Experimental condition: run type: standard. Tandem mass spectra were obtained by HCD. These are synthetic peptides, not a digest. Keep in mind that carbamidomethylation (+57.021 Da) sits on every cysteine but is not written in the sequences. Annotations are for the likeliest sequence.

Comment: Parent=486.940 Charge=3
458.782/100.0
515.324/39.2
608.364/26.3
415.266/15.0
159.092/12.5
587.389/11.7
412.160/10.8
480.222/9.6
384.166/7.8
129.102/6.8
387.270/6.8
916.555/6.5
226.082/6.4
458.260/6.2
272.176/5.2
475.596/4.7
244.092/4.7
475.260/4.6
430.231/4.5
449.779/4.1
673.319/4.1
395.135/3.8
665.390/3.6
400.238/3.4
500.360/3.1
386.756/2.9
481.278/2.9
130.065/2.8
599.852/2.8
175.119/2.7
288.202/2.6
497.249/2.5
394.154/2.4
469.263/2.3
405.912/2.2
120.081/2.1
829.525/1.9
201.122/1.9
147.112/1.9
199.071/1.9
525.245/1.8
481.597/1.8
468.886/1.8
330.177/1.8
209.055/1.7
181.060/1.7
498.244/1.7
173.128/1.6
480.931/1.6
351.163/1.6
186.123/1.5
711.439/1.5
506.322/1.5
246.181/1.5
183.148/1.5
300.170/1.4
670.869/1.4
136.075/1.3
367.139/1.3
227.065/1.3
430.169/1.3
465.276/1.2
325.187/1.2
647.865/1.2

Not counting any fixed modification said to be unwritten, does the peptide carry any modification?
Nope.

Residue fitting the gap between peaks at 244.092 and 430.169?
The observed gap, 186.077, agrees with the residue mass of tryptophan (W), 186.079.

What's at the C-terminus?
R, arginine.

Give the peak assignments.
175.12: y1, 288.20: y2, 387.27: y3, 500.36: y4, 587.39: y5, 386.76: y7++, 829.53: y8, 415.27: y8++, 916.56: y9, 458.78: y9++, 515.32: y10++, 608.36: y11++, 405.91: y11+++, 665.39: y12++, 244.09: b2, 430.17: b3, 449.78: y9-H2O++, 506.32: y10-H2O++, 599.85: y11-NH3++, 226.08: b2-H2O, 227.07: b2-NH3, 412.16: b3-H2O, 525.25: b4-H2O, 480.93: prec-H2O+++, 173.13: int. IS-CO, 186.12: int. GK, 201.12: int. IS, 272.18: int. WI-CO, 300.17: int. WI, 330.18: int. SGGK, 159.09: immonium W

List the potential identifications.
ENWISGGKSLVLR (prob. 99%)